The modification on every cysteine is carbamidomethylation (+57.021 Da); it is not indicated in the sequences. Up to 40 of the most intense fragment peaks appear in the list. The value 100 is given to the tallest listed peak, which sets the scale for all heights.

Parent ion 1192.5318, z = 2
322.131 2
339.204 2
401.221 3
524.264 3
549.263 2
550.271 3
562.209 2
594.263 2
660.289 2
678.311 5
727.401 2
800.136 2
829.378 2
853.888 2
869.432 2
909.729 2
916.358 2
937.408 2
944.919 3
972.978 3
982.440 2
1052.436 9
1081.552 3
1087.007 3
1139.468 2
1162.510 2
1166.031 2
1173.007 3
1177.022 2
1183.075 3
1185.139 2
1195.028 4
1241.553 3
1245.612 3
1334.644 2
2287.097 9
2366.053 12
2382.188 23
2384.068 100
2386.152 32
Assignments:
524.264: y3 +WYR
1245.612: y9
853.888: y13++
982.440: y15++ +QE
549.263: b5
678.311: b6 +E
937.408: b8 +CV
1052.436: b9 +D
1139.468: b10 +S
2384.068: precursor
Peptide call: TGYVQECVDSTPVNYFWYR 90%
Modifications: only the fixed ones
Elemental formula: C109H150N26O33S
Mass error: -3.7 ppm
Explained intensity: 48%
Precursor neutral mass: 2383.049 Da
Order taken from the database: T1-V4, C7-V8, T11-F16, W17-R19

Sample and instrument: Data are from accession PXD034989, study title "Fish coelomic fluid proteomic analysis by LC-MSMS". Digest: trypsin. Tandem mass spectra were obtained on timsTOF Pro.